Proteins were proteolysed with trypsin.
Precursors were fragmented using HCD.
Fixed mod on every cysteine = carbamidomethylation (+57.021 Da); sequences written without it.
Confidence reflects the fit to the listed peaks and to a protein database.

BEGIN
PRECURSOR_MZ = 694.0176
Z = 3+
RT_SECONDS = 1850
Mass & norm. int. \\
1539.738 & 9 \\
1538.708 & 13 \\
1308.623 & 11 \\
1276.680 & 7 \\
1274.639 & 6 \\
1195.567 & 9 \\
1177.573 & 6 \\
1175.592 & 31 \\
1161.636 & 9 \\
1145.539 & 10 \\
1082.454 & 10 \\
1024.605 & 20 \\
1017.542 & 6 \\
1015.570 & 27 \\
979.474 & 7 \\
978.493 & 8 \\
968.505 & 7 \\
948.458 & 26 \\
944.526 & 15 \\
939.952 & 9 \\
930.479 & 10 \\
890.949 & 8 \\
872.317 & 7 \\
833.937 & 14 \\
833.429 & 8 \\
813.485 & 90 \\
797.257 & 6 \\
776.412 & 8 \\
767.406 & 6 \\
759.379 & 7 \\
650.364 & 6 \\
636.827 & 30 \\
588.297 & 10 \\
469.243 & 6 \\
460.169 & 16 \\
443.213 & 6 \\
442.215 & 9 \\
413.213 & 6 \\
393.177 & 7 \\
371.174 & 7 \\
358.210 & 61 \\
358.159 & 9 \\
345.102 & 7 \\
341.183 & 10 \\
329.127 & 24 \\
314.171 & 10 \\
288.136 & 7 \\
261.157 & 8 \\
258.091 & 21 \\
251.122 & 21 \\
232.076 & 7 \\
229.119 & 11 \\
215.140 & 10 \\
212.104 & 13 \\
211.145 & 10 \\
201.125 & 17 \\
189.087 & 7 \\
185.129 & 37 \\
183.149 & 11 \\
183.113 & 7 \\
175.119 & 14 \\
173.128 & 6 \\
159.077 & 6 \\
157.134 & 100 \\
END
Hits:
#1 ALDDNFQDHPILLTEPNK (confidence 99%)
PTMs: none
Molecular formula: C92H142N24O31
Mass error: +1.8 ppm
Backbone bonds with an ion: 9 of 17
Observed mass: 2079.031 Da
Peak labels: 261.157 (y2) | 358.210 (y3) | 588.297 (y5) | 1024.605 (y9) | 1276.680 (y11) | 776.412 (y13++) | 833.429 (y14++) | 890.949 (y15++) | 948.458 (y16++) | 185.129 (b2) | 341.183 (y3-NH3) | 469.243 (y4-H2O) | 767.406 (y13-H2O++) | 939.952 (y16-NH3++) | 157.134 (a2) | 345.102 (DDN internal) | 833.937 (y14++ isotope)